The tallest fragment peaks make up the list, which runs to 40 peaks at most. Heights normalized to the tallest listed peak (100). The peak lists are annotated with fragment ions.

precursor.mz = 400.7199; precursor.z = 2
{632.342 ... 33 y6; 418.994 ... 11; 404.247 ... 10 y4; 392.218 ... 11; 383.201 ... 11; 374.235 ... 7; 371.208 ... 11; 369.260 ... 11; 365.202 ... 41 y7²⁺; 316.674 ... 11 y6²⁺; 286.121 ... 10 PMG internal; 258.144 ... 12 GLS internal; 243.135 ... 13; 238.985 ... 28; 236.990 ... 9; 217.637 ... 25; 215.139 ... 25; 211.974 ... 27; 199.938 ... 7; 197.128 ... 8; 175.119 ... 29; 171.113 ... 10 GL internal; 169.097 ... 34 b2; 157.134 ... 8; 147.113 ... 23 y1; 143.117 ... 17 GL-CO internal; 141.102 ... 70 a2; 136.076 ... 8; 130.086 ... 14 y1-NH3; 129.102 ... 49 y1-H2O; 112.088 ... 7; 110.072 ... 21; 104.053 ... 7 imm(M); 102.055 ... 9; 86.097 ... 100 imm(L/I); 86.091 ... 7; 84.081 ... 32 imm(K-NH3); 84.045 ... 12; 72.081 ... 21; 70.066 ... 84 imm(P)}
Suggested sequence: APPMGLSK
Confidence: 0.95
Chemical formula: C35H61N9O10S
Monoisotopic mass: 799.4262 Da
Precursor error: -1.2 ppm
Share of listed intensity explained: 63%
Cleavages seen: 4 of 7
Taxon: Mus musculus
Observed mass: 799.425 Da
Order taken from the database: P3-M4, G5-S7

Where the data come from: The material is from Mus musculus. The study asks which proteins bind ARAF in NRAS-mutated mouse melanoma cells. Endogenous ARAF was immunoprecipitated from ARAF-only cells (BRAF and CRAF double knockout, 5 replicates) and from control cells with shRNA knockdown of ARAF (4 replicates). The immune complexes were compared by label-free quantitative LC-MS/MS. Proteolysis: trypsin. Instrument and fragmentation method: Q Exactive HF-X, HCD.